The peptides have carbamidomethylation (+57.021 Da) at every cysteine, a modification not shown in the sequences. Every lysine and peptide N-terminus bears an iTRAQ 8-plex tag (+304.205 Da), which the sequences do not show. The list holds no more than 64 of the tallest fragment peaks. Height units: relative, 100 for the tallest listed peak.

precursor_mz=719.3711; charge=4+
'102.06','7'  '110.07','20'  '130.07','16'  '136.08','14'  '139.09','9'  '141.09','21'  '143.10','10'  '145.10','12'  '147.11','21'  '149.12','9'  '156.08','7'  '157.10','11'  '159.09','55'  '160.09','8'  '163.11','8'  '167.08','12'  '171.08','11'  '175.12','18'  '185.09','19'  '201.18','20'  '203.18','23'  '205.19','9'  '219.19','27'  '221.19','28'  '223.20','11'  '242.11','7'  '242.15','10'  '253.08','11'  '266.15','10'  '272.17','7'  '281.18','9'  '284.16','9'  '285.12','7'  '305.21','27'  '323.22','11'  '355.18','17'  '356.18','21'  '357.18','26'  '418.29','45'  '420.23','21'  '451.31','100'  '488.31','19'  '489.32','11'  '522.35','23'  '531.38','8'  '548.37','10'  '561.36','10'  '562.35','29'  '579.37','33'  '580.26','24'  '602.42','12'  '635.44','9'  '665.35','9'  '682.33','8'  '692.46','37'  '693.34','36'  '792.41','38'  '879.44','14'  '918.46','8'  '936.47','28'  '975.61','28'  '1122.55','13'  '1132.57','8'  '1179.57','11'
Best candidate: DCIVSGWGTTSEGGSTPSVLQK 0.99
Mods: only the fixed ones | Molecular formula: C109[13C]14H200N32[15N]2O42S | Precursor error: -4.8 ppm | Matched intensity: 51% | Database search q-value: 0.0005 | Stretches of unproven order: T9-T16, P17-V19
Fragment ions: {"451.31": "y1", "159.09": "immonium W", "792.41": "b4", "692.46": "y3", "693.34": "b3", "579.37": "y2", "562.35": "y2-NH3", "975.61": "y6", "936.47": "b6", "305.21": "cleaved tag", "580.26": "b2", "420.23": "b1", "488.31": "y6++", "185.09": "int(PS)", "879.44": "b5", "1122.55": "b7", "167.08": "int(PS-H2O)", "1179.57": "b8", "242.15": "int(LQ)", "561.36": "y2-H2O", "284.16": "int(PSV)", "665.35": "a3", "918.46": "b6-H2O", "102.06": "immonium E"}

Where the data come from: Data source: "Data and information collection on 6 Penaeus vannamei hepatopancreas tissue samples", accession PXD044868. This one is from Penaeus vannamei. Sample details: material: hepatopancreas; treatment: white spot syndrome virus infection; time: 12 h post infection. Proteolysis: trypsin. The instrument in this experiment was Q Exactive HF.